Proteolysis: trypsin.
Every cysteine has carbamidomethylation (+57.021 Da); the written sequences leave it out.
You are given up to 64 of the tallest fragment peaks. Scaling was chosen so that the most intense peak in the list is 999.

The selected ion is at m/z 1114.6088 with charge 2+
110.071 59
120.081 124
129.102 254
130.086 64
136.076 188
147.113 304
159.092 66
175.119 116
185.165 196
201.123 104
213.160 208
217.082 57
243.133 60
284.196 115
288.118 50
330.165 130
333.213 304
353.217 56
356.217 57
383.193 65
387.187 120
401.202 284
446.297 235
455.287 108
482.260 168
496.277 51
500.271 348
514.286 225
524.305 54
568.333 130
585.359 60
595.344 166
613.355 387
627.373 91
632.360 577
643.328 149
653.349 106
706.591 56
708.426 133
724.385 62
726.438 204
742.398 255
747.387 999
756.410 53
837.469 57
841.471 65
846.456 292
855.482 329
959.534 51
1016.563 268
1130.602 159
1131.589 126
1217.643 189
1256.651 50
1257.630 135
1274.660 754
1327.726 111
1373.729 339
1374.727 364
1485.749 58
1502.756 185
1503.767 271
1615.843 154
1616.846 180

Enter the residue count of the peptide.
The peptide is 22 residues long.

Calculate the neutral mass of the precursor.
Using (m/z − 1.00728) × 2, the mass is 2227.203 Da.

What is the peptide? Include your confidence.
#1 VIASELLEVGSNGLVN[Deamidated]GEISVK (prob. 0.99)

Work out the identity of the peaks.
[(147.113, "y1"), (333.213, "y3"), (446.297, "y4"), (632.360, "y6"), (747.387, "y7"), (846.456, "y8"), (959.534, "y9"), (1016.563, "y10"), (1130.602, "y11"), (1217.643, "y12"), (1274.660, "y13"), (1373.729, "y14"), (1502.756, "y15"), (1615.843, "y16"), (213.160, "b2"), (284.196, "b3"), (500.271, "b5"), (613.355, "b6"), (726.438, "b7"), (855.482, "b8"), (129.102, "y1-H2O"), (130.086, "y1-NH3"), (1256.651, "y13-H2O"), (1257.630, "y13-NH3"), (1485.749, "y15-NH3"), (353.217, "b4-H2O"), (482.260, "b5-H2O"), (595.344, "b6-H2O"), (708.426, "b7-H2O"), (837.469, "b8-H2O"), (185.165, "a2"), (585.359, "a6"), (201.123, "int IS"), (217.082, "int SE"), (243.133, "int EL"), (288.118, "int ASE"), (330.165, "int SEL"), (356.217, "int ELL"), (387.187, "int GEIS"), (401.202, "int IASE"), (455.287, "int LLEV"), (1374.727, "y14 isotope"), (1503.767, "y15 isotope"), (1616.846, "y16 isotope")]

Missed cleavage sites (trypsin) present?
None present.

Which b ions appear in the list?
b2, b3, b5, b6, b7 and b8.

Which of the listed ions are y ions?
y1, y3, y4, y6, y7, y8, y9, y10, y11, y12, y13, y14, y15 and y16.